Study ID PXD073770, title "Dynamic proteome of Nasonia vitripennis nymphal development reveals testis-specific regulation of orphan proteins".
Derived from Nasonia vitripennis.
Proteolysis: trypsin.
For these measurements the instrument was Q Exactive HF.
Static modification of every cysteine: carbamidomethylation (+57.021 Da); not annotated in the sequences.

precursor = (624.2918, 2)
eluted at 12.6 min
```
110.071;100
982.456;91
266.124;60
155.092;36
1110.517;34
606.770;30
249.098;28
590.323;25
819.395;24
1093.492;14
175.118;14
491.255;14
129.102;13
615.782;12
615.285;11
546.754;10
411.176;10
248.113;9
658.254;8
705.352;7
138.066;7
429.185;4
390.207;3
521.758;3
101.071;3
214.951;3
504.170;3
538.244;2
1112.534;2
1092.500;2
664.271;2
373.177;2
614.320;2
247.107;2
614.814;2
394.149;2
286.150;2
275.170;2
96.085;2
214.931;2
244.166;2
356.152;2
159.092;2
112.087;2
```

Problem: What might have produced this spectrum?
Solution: HQYNDVTSQR
Assignment confidence: 99%

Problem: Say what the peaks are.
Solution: y1 = 175.118 | y3 = 390.207 | y4 = 491.255 | y5 = 590.323 | y6 = 705.352 | y7 = 819.395 | y8 = 982.456 | y9 = 1110.517 | b2 = 266.124 | b3 = 429.185 | b5 = 658.254 | y2-NH3 = 286.150 | y3-NH3 = 373.177 | y9-H2O = 1092.500 | y9-NH3 = 1093.492 | y9-H2O 2+ = 546.754 | b2-H2O = 248.113 | b2-NH3 = 249.098 | b3-H2O = 411.176 | precursor-H2O 2+ = 615.285 | precursor-NH3 2+ = 615.782 | immonium Q = 101.071 | immonium H = 110.071 | immonium R-NH3 = 112.087

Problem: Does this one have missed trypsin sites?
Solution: The peptide contains none.

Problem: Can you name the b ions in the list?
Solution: b2, b3 and b5.

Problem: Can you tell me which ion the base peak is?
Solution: The peak at m/z 110.071 comes from immonium H, that is, the immonium ion of histidine.